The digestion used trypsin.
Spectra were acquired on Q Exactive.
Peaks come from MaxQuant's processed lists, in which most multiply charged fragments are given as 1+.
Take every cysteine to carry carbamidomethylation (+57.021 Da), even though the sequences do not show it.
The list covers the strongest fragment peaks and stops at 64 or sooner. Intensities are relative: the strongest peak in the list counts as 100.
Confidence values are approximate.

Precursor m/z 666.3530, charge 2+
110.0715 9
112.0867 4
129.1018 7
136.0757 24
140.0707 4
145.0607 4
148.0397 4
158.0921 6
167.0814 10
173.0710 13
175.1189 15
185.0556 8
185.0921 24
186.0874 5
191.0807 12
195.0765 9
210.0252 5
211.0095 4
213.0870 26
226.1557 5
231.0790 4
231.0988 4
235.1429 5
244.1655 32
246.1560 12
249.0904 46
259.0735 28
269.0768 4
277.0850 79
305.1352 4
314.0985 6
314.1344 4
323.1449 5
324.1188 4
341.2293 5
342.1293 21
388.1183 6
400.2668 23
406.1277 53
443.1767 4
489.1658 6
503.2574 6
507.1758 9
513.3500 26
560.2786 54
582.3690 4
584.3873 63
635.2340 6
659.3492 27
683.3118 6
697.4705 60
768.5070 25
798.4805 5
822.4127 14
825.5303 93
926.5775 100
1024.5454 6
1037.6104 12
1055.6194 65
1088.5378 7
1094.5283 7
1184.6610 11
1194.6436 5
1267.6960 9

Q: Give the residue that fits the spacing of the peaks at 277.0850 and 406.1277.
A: The residue mass of glutamate (E) is 129.0426, which matches the gap of 129.0427.

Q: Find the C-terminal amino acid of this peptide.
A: K, lysine.

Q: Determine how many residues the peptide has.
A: The peptide is 12 residues long.

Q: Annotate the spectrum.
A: 112.0867 = imm(R-NH3), 129.1018 = y1-H2O, 213.0870 = b2-CH4SO, 226.1557 = y2-H2O, 231.0988 = int ET, 244.1655 = y2, 249.0904 = a2, 259.0735 = b2-H2O, 277.0850 = b2, 341.2293 = int ALR, 342.1293 = b3-CH4SO, 388.1183 = b3-H2O, 400.2668 = y3, 406.1277 = b3, 443.1767 = b4-CH4SO, 489.1658 = b4-H2O, 507.1758 = b4, 513.3500 = y4, 584.3873 = y5, 635.2340 = b6, 697.4705 = y6, 768.5070 = y7, 825.5303 = y8, 926.5775 = y9, 1024.5454 = b10-CH4SO, 1037.6104 = y10-H2O, 1055.6194 = y10, 1088.5378 = b10, 1184.6610 = y11

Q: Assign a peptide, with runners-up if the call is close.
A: M[Oxidation]EETGALALRPK, secure

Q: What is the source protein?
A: Small ribosomal subunit protein uS2 (rpsB, Q31K59), residues 120 to 131.

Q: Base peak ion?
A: The ion observed at m/z 926.5775 is y9. It represents the last 9 residues (TGALALRPK), charge 1+.

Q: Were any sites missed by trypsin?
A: Zero missed sites.

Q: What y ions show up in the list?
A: y2, y3, y4, y5, y6, y7, y8, y9, y10 and y11.